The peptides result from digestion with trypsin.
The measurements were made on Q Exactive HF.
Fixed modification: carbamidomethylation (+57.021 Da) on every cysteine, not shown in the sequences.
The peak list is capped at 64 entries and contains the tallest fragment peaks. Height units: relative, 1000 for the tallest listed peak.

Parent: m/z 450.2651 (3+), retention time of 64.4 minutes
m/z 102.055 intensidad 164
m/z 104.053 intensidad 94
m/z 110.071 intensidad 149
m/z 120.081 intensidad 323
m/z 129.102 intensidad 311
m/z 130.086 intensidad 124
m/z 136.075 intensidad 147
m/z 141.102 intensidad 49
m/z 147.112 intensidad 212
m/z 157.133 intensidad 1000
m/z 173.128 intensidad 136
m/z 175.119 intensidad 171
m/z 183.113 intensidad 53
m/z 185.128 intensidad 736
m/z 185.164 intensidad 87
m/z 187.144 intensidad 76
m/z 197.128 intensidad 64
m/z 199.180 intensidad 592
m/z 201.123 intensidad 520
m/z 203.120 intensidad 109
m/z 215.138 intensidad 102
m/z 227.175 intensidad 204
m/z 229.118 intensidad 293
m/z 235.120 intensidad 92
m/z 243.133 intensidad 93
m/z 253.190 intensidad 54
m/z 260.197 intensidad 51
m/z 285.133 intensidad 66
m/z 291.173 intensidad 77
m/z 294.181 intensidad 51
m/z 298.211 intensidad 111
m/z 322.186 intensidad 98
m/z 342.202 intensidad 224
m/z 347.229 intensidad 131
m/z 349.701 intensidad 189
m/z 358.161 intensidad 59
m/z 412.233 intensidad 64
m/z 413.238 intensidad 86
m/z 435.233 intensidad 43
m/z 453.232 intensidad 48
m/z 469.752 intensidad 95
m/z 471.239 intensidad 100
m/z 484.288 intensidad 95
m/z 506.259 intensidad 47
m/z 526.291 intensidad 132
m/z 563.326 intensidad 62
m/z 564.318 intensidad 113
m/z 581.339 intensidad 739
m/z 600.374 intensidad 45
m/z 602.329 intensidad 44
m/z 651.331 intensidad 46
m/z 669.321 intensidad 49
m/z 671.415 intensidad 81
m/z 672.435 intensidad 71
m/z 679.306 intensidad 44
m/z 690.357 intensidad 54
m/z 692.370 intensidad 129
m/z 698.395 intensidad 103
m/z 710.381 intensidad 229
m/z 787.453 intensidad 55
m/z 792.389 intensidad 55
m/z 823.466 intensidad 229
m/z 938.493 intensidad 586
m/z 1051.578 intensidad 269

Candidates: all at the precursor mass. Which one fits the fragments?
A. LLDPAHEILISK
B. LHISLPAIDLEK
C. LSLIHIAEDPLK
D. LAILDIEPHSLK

D, peptide LAILDIEPHSLK. Tally of matched b and y ions: 4 for A, 1 for B, 3 for C and 15 for D.

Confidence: firm
Interpreted peaks:
ion	m/z
y1	147.11
y2	260.20
y3	347.23
y4	484.29
y5	581.34
y5²⁺	291.17
y6	710.38
y7	823.47
y7²⁺	412.23
y8	938.49
y8²⁺	469.75
y9	1051.58
y9²⁺	526.29
b2	185.13
b3	298.21
y1-H2O	129.10
y1-NH3	130.09
y5-H2O	563.33
y5-NH3	564.32
y6-H2O	692.37
a2	157.13
int(SL-CO)	173.13
int(SL-H2O)	183.11
int(IL-CO)	199.18
int(SL)	201.12
int(IE-CO)	215.14
int(IL)	227.18
int(LD)	229.12
int(PH)	235.12
int(IE)	243.13
int(ILD)	342.20
int(DIE)	358.16
int(AILD)	413.24
int(PHSL)	435.23
immonium E	102.06
immonium H	110.07